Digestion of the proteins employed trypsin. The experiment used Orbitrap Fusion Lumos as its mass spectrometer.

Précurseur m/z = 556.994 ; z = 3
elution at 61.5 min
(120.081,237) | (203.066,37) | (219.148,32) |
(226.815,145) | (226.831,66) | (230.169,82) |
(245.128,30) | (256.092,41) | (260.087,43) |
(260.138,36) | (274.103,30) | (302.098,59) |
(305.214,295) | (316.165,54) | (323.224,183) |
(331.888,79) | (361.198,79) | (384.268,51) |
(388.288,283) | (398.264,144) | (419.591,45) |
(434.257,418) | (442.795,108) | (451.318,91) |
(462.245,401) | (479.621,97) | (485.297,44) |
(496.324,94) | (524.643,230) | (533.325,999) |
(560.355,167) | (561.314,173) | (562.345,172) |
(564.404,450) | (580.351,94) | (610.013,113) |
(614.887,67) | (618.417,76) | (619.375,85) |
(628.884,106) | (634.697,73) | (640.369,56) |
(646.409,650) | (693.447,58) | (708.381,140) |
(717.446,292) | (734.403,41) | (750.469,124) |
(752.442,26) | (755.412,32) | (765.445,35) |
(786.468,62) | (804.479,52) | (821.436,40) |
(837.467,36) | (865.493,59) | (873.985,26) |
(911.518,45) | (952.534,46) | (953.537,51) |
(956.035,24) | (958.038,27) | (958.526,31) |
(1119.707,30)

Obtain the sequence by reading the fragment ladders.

At charge 3+, a precursor m/z of 556.994 gives a neutral mass of 1667.960 Da.

Starting from water plus a proton (19.018), the y series reads from the C-terminus:
y2 564.404: +545.386 = perhaps K(+304.21) + L/I (order unknown)
y3 693.447: +129.043 = E
y4 750.469: +57.022 = G
y5 865.493: +115.024 = perhaps D
y6 952.534: +87.041 = S
Gap between the last y ion and the whole peptide (MH+): 716.43 = a gap that this step does not resolve

b series, N-terminal residue first, counted from a proton (1.007):
b1 434.257: +433.250 = E with the terminal +304.21
b2 533.325: +99.068 = V
b3 646.409: +113.084 = L/I
b4 717.446: +71.037 = A
b5 804.479: +87.033 = S

That gives [+304.2071]-EVLAS<115.024>GE<545.386>; these steps do not settle the rest. L = Leu or Ile.

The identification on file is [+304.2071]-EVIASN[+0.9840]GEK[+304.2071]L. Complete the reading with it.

N[+0.9840] accounts for the 115.024 gap (calc. 115.027).
K[+304.2071]L accounts for the 545.386 gap (calc. 545.386).
The whole peptide comes to 1667.959 Da, against 1667.960 measured.

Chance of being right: 99%
Peak assignments: 533.325 (b2) | 646.409 (b3) | 564.404 (y2) | 434.257 (b1) | 305.214 (cleaved tag) | 717.446 (b4) | 750.469 (y4) | 619.375 (GEK[+304.2071] internal) | 618.417 (a3) | 786.468 (b5-H2O) | 302.098 (N[+0.9840]GE internal) | 865.493 (y5) | 693.447 (y3) | 804.479 (b5) | 953.537 (y6 isotope) | 952.534 (y6) | 260.087 (SN[+0.9840]G internal) | 734.403 (N[+0.9840]GEK[+304.2071] internal) | 256.092 (ASN[+0.9840]-H2O internal) | 203.066 (SN[+0.9840] internal) | 274.103 (ASN[+0.9840] internal)